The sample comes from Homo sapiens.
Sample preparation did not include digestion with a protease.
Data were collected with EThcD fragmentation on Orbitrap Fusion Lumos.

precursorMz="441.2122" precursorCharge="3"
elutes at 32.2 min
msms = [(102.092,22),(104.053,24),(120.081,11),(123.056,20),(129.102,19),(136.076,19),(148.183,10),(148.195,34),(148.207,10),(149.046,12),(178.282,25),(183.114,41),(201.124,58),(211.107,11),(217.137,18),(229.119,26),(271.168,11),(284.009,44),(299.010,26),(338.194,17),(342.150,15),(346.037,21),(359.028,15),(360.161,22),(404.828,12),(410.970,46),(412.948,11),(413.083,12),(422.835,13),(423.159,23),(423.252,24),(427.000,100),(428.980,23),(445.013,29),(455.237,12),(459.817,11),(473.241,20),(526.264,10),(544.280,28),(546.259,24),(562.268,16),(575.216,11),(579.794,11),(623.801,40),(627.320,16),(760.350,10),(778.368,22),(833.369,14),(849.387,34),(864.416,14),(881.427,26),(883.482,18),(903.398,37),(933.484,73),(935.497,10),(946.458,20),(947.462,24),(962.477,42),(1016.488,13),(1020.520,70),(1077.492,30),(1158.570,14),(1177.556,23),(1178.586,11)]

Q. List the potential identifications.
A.
  EVMLATDRSHY, 0.99

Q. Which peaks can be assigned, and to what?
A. 104.053 (imm M), 136.076 (imm Y), 201.124 (a(2)), 211.107 (b(2)-H2O), 229.119 (b(2)), 342.150 (b(3)-H2O), 360.161 (b(3)), 455.237 (b(4)-H2O), 473.241 (b(4)), 526.264 (b(5)-H2O), 544.280 (b(5)), 546.259 (z(4)), 562.268 (y(4)), 627.320 (b(6)-H2O), 760.350 (b(7)), 833.369 (z(7)), 849.387 (y(7)), 933.484 (c(8)), 946.458 (z(8)), 947.462 (z(8)+H), 962.477 (y(8)), 1020.520 (c(9)), 1077.492 (z(9))

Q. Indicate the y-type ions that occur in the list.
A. y4, y7 and y8.

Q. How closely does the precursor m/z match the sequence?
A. Calculation gives m/z 441.2117, hence an error of +1.2 ppm.

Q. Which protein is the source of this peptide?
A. Protein-L-isoaspartate(D-aspartate) O-methyltransferase (PCMT1, P22061), residues 30 to 40.

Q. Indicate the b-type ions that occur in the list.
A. b2, b3, b4, b5 and b7.